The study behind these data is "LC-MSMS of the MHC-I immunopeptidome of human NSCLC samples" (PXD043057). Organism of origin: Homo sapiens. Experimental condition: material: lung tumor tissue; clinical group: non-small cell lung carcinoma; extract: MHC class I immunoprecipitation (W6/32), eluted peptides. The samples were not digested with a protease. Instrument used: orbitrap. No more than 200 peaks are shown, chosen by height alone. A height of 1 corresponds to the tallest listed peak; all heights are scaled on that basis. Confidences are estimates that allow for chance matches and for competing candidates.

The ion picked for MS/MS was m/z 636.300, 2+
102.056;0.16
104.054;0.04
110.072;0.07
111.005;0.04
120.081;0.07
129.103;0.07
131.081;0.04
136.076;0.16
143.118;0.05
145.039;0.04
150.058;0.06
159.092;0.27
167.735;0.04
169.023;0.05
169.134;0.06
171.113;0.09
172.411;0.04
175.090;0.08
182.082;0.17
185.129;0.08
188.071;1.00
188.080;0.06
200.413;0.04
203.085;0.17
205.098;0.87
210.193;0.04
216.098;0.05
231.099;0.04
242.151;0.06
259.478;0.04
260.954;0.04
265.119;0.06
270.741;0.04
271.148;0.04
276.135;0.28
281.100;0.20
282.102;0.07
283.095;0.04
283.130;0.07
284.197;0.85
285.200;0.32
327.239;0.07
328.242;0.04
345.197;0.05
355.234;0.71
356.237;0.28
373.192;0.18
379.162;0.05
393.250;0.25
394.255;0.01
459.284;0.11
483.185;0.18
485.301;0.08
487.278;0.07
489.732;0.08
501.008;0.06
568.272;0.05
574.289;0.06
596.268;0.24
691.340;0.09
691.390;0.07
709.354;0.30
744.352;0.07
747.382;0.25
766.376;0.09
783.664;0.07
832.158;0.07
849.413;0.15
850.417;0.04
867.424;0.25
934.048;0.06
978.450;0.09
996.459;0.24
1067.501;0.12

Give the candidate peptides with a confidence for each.
TEHDLLGTEAW
Confidence: secure, 99%
Could also be: none

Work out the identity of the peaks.
102.056	E immonium
110.072	H immonium
159.092	W immonium
205.098	y1
231.099	b2
276.135	y2
284.197	internal LLG
285.200	internal LLG iso1
483.185	b4
489.732	b9-H2O^2
568.272	a5
596.268	b5
691.340	b6-H2O
709.354	b6
766.376	b7
849.413	b8-H2O
850.417	b8-H2O iso1
867.424	b8
978.450	b9-H2O
996.459	b9
1067.501	b10